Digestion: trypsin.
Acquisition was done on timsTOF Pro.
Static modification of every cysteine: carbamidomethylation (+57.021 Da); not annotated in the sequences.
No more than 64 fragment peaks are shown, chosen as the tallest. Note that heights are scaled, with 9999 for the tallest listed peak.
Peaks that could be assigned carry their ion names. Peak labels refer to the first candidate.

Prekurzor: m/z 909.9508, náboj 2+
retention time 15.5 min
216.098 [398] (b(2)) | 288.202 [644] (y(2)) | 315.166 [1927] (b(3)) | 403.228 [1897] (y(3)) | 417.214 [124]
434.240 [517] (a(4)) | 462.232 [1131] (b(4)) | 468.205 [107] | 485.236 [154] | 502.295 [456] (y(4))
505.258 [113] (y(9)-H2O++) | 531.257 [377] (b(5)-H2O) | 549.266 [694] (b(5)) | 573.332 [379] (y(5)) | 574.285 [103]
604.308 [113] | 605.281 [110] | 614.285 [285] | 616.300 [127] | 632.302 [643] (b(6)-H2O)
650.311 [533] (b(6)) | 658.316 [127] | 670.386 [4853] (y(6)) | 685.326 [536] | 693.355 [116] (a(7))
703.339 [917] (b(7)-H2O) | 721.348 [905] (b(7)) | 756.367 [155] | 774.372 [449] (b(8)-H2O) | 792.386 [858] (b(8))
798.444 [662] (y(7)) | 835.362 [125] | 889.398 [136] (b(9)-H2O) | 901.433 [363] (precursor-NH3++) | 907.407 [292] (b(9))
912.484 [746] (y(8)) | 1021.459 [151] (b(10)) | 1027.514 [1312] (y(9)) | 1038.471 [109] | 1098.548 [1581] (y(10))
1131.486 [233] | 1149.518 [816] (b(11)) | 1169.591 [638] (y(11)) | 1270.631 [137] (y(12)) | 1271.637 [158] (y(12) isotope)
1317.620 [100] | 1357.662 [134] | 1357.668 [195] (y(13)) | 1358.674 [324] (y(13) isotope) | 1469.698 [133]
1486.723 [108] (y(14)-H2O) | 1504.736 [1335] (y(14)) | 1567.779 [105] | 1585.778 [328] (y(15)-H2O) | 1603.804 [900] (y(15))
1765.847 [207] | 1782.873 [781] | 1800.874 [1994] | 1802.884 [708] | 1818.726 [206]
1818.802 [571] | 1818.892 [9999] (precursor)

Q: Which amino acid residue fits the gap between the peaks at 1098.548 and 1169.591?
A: Gap: 71.043 | Match: alanine (A) | Residue mass: 71.037

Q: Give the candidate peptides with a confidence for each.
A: SQVFSTAADNQPAVDIR [0.99]